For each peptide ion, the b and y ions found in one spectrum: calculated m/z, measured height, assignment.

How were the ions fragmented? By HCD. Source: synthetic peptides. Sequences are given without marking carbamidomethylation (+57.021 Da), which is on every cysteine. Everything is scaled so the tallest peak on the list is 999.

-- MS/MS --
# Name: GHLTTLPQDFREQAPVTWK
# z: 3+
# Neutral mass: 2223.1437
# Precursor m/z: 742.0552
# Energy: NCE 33
#Product m/z,Abundance,Ion
147.113,168,y1
195.088,999,b2
308.172,323,b3
333.192,207,y2
409.219,63,b4
434.240,179,y3
510.267,46,b5
623.351,68,b6
630.361,114,y5
631.338,217,y10++
701.398,28,y6
752.881,12,y12++
762.384,37,b13++
797.902,44,b14++
801.407,324,y13++
846.429,14,b15++
857.949,67,y14++
895.963,14,b16++
908.473,74,y15++
946.487,23,b17++
958.499,16,y8
958.997,219,y16++
963.489,11,b9
1015.539,147,y17++
1261.669,35,y10
1376.696,20,y11
1504.754,11,y12
1601.807,106,y13

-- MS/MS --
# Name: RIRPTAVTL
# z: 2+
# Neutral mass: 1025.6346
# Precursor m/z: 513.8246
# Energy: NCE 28
#Product m/z,Abundance,Ion
132.102,862,y1
233.150,999,y2
348.219,194,b6++
397.753,782,b7++
426.294,279,b3
448.277,810,b8++
601.356,349,y6

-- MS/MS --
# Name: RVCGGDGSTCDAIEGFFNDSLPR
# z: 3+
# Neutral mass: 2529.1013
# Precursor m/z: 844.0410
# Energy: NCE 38
#Product m/z,Abundance,Ion
175.119,787,y1
272.172,839,y2
416.207,235,b3
472.288,818,y4
587.315,171,y5
645.277,568,b6
701.358,358,y6
702.299,391,b7
789.331,470,b8
848.426,593,y7
890.378,359,b9
995.495,252,y8
1052.516,999,y9
1165.436,707,b11
1181.559,681,y10
1236.473,463,b12

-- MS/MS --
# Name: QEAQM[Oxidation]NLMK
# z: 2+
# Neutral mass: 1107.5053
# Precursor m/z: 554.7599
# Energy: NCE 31
#Product m/z,Abundance,Ion
147.113,999,y1
258.108,180,b2
278.153,478,y2
505.280,108,y4
652.316,465,y5
851.411,585,y7
980.454,132,y8

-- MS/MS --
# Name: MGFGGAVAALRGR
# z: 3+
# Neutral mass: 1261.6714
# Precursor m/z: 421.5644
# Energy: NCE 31
#Product m/z,Abundance,Ion
175.119,61,y1
189.069,97,b2
232.140,37,y2
322.204,43,y6++
336.138,19,b3
371.738,64,y7++
407.256,41,y8++
435.767,144,y9++
464.278,836,y10++
501.326,12,y4
537.812,396,y11++
566.323,999,y12++
572.363,27,y5
643.400,82,y6
742.468,30,y7
870.527,12,y9
927.548,34,y10